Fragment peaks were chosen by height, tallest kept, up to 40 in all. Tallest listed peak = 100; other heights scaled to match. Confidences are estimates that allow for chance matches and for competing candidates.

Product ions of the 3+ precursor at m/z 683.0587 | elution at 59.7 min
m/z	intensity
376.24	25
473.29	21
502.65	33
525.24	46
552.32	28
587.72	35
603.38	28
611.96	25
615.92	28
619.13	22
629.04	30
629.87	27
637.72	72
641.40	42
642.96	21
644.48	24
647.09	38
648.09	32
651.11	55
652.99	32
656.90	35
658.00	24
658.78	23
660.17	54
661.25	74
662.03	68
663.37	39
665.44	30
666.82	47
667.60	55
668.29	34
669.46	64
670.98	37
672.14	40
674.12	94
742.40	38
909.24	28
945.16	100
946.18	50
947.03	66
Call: (+229.16)-GC(+57.02)SYLLNNYK(+229.16)K(+229.16) (confidence 60%)
Precursor neutral mass: 2046.154 Da
Annotated peaks: y(1) (376.24)

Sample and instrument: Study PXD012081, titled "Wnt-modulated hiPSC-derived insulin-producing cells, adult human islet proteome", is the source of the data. The sample was obtained from Homo sapiens. Enzyme: trypsin. Acquisition details: instrument Orbitrap Fusion, fragmentation CID. The fragment scans are low resolution (about ±0.5 m/z).